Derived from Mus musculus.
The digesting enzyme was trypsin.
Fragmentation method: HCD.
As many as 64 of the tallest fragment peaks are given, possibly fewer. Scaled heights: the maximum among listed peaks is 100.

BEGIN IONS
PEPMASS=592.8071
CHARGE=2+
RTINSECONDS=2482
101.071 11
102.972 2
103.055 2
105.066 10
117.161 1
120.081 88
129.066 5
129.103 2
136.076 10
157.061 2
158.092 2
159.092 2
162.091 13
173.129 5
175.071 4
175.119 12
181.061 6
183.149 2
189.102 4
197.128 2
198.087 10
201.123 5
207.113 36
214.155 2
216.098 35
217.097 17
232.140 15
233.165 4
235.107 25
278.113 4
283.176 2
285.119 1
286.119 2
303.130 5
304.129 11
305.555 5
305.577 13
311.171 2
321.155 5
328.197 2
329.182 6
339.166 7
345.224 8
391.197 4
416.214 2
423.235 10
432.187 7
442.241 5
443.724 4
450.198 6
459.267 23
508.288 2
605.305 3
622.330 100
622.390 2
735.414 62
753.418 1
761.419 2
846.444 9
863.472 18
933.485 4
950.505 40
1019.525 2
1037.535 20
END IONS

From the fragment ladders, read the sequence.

The neutral mass is 1183.600 Da for the 2+ precursor at m/z 592.8071.

Take water plus a proton (19.018) as the start and read the y series from the C-terminus:
y1 175.119: +156.101 = R
y2 232.140: +57.021 = G
y3 345.224: +113.084 = L/I
y4 459.267: +114.043 = N
y5 622.330: +163.063 = Y
y6 735.414: +113.084 = L/I
y7 863.472: +128.058 = Q
y8 950.505: +87.033 = S
y9 1037.535: +87.030 = S
How far from the last y ion to MH+? 147.07 = F

b series, N-terminal end first, starting from the mass of a proton (1.007):
b2 235.107: +234.100 = maybe A + Y, or F + S, or H + P; order not shown
b4 450.198: +215.091 = maybe N + T, or Q + S; order not shown

Calculated mass 1183.599 Da; matched peptide FSSQIYNLGR. The steps do not tell L from I, so the letters chosen there are not shown by the ladders.

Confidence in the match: very strong, 99%
Ions assigned:
imm Q 101.071
imm F 120.081
imm Y 136.076
internal SS-H2O 157.061
y(1)-NH3 158.092
internal SS 175.071
y(1) 175.119
internal SQ-H2O 198.087
a(2) 207.113
internal SQ 216.098
b(2)-H2O 217.097
y(2) 232.140
b(2) 235.107
internal YN 278.113
internal SSQ-H2O 285.119
internal SSQ 303.130
b(3)-H2O 304.129
internal SQI-H2O 311.171
y(3)-NH3 328.197
internal SQI 329.182
y(3) 345.224
internal IYN 391.197
internal SSQI 416.214
b(4)-H2O 432.187
y(4)-NH3 442.241
b(4) 450.198
y(4) 459.267
y(5)-NH3 605.305
y(5) 622.330
y(6) 735.414
y(7)-NH3 846.444
y(7) 863.472
y(8)-NH3 933.485
y(8) 950.505
y(9)-H2O 1019.525
y(9) 1037.535